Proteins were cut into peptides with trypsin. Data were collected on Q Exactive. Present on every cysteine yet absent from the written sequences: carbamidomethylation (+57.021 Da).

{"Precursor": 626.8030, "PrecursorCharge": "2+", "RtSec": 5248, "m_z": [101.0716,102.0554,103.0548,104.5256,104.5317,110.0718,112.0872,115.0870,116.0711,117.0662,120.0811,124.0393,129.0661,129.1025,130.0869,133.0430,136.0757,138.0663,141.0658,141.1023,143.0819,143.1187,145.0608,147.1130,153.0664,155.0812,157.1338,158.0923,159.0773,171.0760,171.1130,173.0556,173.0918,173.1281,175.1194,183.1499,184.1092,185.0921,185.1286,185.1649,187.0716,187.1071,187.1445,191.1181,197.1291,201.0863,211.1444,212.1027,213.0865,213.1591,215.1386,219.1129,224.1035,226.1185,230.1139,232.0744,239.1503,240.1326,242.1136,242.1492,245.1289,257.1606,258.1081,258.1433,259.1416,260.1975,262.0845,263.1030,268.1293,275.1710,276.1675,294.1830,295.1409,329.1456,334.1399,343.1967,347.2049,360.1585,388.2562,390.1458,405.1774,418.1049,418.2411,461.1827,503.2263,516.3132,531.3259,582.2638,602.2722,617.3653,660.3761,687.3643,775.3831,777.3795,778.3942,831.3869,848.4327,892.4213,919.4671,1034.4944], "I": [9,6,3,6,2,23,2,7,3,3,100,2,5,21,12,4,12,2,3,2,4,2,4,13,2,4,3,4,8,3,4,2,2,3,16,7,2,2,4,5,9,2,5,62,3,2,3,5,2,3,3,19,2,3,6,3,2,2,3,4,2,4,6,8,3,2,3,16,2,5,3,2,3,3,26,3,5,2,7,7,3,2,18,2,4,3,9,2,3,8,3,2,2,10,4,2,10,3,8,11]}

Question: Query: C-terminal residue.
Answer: K (lysine).

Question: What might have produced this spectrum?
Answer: AFDAACTQLQK
Posterior probability: 99%

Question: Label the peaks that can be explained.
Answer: 147.1130 y1, 275.1710 y2, 388.2562 y3, 516.3132 y4, 617.3653 y5, 848.4327 y7, 919.4671 y8, 1034.4944 y9, 219.1129 b2, 334.1399 b3, 405.1774 b4, 129.1025 y1-H2O, 130.0869 y1-NH3, 257.1606 y2-H2O, 258.1433 y2-NH3, 191.1181 a2, 115.0870 int AA-CO, 143.0819 int AA, 159.0773 int DA-CO, 187.0716 int DA, 212.1027 int TQ-H2O, 230.1139 int TQ, 232.0744 int AC, 242.1492 int QL, 258.1081 int DAA, 262.0845 int CT, 263.1030 int FD, 343.1967 int TQL, 390.1458 int CTQ, 461.1827 int ACTQ, 503.2263 int CTQL, 101.0716 Q immonium, 120.0811 F immonium, 133.0430 C(cam) immonium